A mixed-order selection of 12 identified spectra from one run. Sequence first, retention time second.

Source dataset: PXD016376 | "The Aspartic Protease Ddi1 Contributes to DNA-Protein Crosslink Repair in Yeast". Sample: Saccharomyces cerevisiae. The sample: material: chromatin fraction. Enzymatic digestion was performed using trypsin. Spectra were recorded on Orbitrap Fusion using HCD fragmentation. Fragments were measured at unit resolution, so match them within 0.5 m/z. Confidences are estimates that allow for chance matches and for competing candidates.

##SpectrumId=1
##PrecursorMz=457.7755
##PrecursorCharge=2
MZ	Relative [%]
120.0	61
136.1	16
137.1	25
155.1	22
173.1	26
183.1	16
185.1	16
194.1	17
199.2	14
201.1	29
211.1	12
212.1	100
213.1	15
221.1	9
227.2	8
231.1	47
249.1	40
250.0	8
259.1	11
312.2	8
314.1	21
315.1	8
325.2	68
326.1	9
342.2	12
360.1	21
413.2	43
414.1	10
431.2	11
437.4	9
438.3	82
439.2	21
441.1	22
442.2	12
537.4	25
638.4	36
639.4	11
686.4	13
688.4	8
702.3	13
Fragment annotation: 120.0 is immonium F, 137.1 is y1-H2O, 155.1 is y1, 194.1 is y2-H2O, 212.1 is y2, 249.1 is a2, 259.1 is b2-H2O, 325.2 is y3, 360.1 is b3-H2O, 438.3 is y4, 439.2 is y4 M+1, 537.4 is y5, 638.4 is y6, 639.4 is y6 M+1
Proposed peptides:
- EFTVLLGK(+8.01), almost certain, 99%
tR = 48.9 min

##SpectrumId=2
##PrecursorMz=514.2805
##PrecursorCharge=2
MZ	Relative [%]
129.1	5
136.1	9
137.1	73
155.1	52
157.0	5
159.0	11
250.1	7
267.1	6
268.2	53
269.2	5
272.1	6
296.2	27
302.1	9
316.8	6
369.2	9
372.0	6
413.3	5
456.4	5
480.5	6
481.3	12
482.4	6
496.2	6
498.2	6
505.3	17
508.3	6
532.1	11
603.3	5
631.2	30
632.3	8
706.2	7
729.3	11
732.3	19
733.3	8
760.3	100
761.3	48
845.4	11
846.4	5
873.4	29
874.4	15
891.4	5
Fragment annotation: 136.1 is immonium Y, 137.1 is y1-H2O, 155.1 is y1, 250.1 is y2-H2O, 268.2 is y2, 369.2 is b3, 496.2 is y4, 505.3 is precursor-H2O²⁺, 532.1 is b4, 603.3 is a5, 631.2 is b5, 632.3 is b5 M+1, 732.3 is a6, 760.3 is b6, 761.3 is b6 M+1, 845.4 is a7, 873.4 is b7, 874.4 is b7 M+1
Proposed peptides:
- SR(+10.01)DYVELK(+8.01), almost certain, 99%
tR = 21.6 min

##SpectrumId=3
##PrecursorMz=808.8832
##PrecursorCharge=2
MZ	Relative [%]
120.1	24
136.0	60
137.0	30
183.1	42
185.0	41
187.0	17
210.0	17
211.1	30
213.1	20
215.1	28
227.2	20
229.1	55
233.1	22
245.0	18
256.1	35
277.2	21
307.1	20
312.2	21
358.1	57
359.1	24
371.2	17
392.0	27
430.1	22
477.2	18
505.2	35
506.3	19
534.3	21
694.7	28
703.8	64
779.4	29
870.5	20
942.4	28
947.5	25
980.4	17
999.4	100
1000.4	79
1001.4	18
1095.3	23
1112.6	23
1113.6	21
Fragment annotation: 120.1 is immonium F, 136.0 is immonium Y, 211.1 is b2-H2O, 229.1 is b2, 256.1 is y2, 358.1 is b3, 371.2 is y3, 477.2 is a4, 505.2 is b4, 534.3 is y4, 779.4 is y7, 942.4 is y8, 999.4 is y9, 1000.4 is y9 M+1, 1112.6 is y10
Proposed peptides:
- LDEFIGYSSAYDTK(+8.01), almost certain, 99%
tR = 50.4 min

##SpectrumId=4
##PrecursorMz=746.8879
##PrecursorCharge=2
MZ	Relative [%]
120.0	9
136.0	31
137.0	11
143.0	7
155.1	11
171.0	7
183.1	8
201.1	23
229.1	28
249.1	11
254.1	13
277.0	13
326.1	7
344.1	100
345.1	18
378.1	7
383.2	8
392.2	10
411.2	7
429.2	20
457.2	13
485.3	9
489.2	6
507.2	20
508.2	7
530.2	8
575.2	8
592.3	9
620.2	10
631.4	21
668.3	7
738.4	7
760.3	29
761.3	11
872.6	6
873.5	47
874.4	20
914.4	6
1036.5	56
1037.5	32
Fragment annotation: 120.0 is immonium F, 136.0 is immonium Y, 155.1 is y1, 201.1 is a2, 229.1 is b2, 254.1 is y2, 326.1 is b3-H2O, 344.1 is b3, 383.2 is y3, 429.2 is a4, 457.2 is b4, 530.2 is y4, 575.2 is y9²⁺, 592.3 is a5, 620.2 is b5, 631.4 is y5, 760.3 is y6, 761.3 is y6 M+1, 873.5 is y7, 874.4 is y7 M+1, 1036.5 is y8, 1037.5 is y8 M+1
Proposed peptides:
- LDDLYIETFEVK(+8.01), almost certain, 99%
tR = 61.8 min

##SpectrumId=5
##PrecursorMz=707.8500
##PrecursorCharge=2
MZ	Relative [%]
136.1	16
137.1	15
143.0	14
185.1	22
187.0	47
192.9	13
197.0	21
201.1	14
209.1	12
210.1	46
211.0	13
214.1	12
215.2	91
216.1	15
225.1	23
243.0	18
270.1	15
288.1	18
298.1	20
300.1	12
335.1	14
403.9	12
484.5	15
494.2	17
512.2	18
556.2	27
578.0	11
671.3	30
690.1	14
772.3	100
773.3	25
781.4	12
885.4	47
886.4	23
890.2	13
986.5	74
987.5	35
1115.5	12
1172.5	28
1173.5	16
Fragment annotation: 185.1 is y1, 215.2 is a2, 225.1 is b2-H2O, 243.0 is b2, 298.1 is y2, 300.1 is b3, 494.2 is y8²⁺, 512.2 is b5-H2O, 556.2 is y4, 671.3 is y5, 772.3 is y6, 773.3 is y6 M+1, 885.4 is y7, 886.4 is y7 M+1, 986.5 is y8, 987.5 is y8 M+1, 1115.5 is y9, 1172.5 is y10, 1173.5 is y10 M+1
Proposed peptides:
- ELGETLTDEELR(+10.01), almost certain, 99%
tR = 45.2 min

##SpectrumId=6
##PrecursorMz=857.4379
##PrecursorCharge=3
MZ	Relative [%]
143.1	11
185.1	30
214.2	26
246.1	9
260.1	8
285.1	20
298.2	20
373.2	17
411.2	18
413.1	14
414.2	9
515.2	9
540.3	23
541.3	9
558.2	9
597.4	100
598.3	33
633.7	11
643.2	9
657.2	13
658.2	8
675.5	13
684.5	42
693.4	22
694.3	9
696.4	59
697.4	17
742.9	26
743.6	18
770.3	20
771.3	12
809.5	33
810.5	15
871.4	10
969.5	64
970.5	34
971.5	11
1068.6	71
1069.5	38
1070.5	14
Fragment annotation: 143.1 is b2, 185.1 is y1, 214.2 is b3, 285.1 is b4, 298.2 is y2, 411.2 is y3, 413.1 is b5, 540.3 is y4, 541.3 is y4 M+1, 597.4 is y5, 598.3 is y5 M+1, 657.2 is b7, 693.4 is b15-H2O²⁺, 696.4 is y6, 697.4 is y6 M+1, 742.9 is b16-H2O²⁺, 770.3 is b8, 771.3 is b8 M+1, 809.5 is y7, 810.5 is y7 M+1, 871.4 is b9, 969.5 is y8, 970.5 is y8 M+1, 1068.6 is y9, 1069.5 is y9 M+1
Proposed peptides:
- AAAAQDEITGDGTTTVVC(+57.02)LVGELLR(+10.01), almost certain, 99%
tR = 76.3 min

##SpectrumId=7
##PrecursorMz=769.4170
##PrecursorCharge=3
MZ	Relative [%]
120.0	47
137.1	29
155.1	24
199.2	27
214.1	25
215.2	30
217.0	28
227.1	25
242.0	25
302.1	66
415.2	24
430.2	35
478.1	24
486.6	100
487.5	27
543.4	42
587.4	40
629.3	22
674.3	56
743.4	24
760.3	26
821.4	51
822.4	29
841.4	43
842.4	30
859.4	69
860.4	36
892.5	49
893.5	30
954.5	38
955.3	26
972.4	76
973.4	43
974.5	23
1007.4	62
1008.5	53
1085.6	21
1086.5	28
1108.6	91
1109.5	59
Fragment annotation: 120.0 is immonium F, 137.1 is y1-H2O, 155.1 is y1, 214.1 is a2, 242.0 is b2, 302.1 is y2, 415.2 is y3, 543.4 is b11²⁺, 587.4 is y5, 629.3 is b6-NH3, 674.3 is y6, 743.4 is b15²⁺, 760.3 is b8, 821.4 is y7, 822.4 is y7 M+1, 859.4 is b9, 892.5 is y8, 893.5 is y8 M+1, 954.5 is b10-H2O, 955.3 is b10-H2O M+1, 972.4 is b10, 973.4 is b10 M+1, 1007.4 is y9, 1085.6 is b11, 1108.6 is y10, 1109.5 is y10 M+1
Proposed peptides:
- QLTDSTGGVLLLTDAFSTAIFK(+8.01), almost certain, 99%
tR = 77.0 min

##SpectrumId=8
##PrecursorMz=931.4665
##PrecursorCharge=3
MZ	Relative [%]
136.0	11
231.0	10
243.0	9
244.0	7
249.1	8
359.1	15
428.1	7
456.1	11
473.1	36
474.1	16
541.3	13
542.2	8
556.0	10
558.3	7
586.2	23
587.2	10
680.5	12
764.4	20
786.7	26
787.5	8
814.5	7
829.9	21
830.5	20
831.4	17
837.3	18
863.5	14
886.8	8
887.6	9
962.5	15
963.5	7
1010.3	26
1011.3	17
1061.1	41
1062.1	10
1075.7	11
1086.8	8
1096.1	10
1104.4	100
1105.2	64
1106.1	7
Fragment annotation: 231.0 is b2, 359.1 is b3, 456.1 is b4-NH3, 473.1 is b4, 474.1 is b4 M+1, 541.3 is y5, 558.3 is a5, 586.2 is b5, 587.2 is b5 M+1, 680.5 is y13²⁺, 764.4 is y7, 786.7 is y15²⁺, 829.9 is y16²⁺, 863.5 is y8, 886.8 is y17²⁺, 962.5 is y9, 963.5 is y9 M+1, 1010.3 is y19²⁺, 1075.7 is y10, 1104.4 is y21²⁺
Proposed peptides:
- DDQNISTC(+57.02)SLSPDGQVLVVGR(+10.01)PSTTK(+8.01), almost certain, 99%
tR = 49.0 min

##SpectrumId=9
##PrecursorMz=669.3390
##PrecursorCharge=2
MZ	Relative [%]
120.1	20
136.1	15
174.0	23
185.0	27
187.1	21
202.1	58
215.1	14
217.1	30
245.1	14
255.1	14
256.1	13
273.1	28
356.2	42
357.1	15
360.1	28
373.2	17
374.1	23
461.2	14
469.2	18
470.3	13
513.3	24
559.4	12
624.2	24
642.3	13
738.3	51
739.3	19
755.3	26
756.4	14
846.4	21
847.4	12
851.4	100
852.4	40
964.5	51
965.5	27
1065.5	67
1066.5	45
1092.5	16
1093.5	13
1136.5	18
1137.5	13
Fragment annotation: 120.1 is immonium F, 136.1 is immonium Y, 174.0 is a2, 185.0 is b2-NH3 or y1, 202.1 is b2, 245.1 is a3, 255.1 is b3-H2O, 273.1 is b3, 356.2 is b4-H2O, 374.1 is b4, 461.2 is y3, 469.2 is b5-H2O, 624.2 is y4, 738.3 is y5, 739.3 is y5 M+1, 851.4 is y6, 852.4 is y6 M+1, 964.5 is y7, 965.5 is y7 M+1, 1065.5 is y8, 1066.5 is y8 M+1, 1136.5 is y9, 1137.5 is y9 M+1
Proposed peptides:
- NSATILNYFER(+10.01), almost certain, 99%
tR = 55.6 min

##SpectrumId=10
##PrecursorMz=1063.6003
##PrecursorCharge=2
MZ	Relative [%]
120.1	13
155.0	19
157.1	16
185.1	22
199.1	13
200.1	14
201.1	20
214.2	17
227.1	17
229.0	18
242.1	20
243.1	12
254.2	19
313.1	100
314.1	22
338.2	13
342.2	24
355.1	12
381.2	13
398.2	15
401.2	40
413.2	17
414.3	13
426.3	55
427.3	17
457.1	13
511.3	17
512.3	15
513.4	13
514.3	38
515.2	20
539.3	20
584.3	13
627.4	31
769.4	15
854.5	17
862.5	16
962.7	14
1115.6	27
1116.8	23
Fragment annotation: 120.1 is immonium F, 155.0 is y1, 157.1 is a2, 185.1 is b2, 254.2 is y2, 313.1 is b3, 398.2 is a4, 401.2 is y3, 426.3 is b4, 427.3 is b4 M+1, 511.3 is a5, 514.3 is y4, 539.3 is b5, 627.4 is y5, 769.4 is b7, 854.5 is y7, 1115.6 is y9, 1116.8 is y9 M+1
Proposed peptides:
- LAQLLDDLEFNQVIIFVK(+8.01), almost certain, 99%
tR = 75.9 min

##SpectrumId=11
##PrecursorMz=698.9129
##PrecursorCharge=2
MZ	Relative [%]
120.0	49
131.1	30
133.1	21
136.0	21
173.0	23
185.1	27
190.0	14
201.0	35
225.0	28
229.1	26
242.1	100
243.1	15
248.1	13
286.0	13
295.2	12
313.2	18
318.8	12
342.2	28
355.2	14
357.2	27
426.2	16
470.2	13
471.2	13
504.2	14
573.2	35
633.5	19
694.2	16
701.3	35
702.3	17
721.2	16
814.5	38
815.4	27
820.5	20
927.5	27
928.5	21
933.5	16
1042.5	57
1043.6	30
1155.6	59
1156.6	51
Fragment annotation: 120.0 is immonium F, 185.1 is y1, 225.0 is b2-NH3, 242.1 is b2, 295.2 is y2-H2O, 313.2 is y2, 355.2 is b3, 426.2 is y3, 470.2 is b4, 573.2 is y4, 633.5 is y10-H2O²⁺, 701.3 is y5, 702.3 is y5 M+1, 814.5 is y6, 927.5 is y7, 1042.5 is y8, 1043.6 is y8 M+1, 1155.6 is y9, 1156.6 is y9 M+1
Proposed peptides:
- LQLDLLQFIQR(+10.01), almost certain, 99%
tR = 72.7 min

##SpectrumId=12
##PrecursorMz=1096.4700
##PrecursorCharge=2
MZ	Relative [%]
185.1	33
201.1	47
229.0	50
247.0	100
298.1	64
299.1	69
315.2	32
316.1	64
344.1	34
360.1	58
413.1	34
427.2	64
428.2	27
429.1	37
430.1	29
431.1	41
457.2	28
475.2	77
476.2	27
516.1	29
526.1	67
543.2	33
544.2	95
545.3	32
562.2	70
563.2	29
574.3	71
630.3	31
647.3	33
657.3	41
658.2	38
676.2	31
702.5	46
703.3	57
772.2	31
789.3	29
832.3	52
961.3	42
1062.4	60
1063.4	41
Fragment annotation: 185.1 is y1, 229.0 is b2-H2O, 247.0 is b2, 299.1 is y2, 360.1 is b3, 427.2 is y3, 457.2 is b4-H2O, 475.2 is b4, 476.2 is b4 M+1, 544.2 is b5-H2O, 545.3 is b5-H2O M+1, 562.2 is b5, 563.2 is b5 M+1, 574.3 is y4, 647.3 is a6, 657.3 is b6-H2O, 702.5 is y11²⁺, 703.3 is y5, 789.3 is b7, 832.3 is y6, 961.3 is y7, 1062.4 is y8, 1063.4 is y8 M+1
Proposed peptides:
- MDLDSINPDETEEEFQNR(+10.01), almost certain, 99%
tR = 56.5 min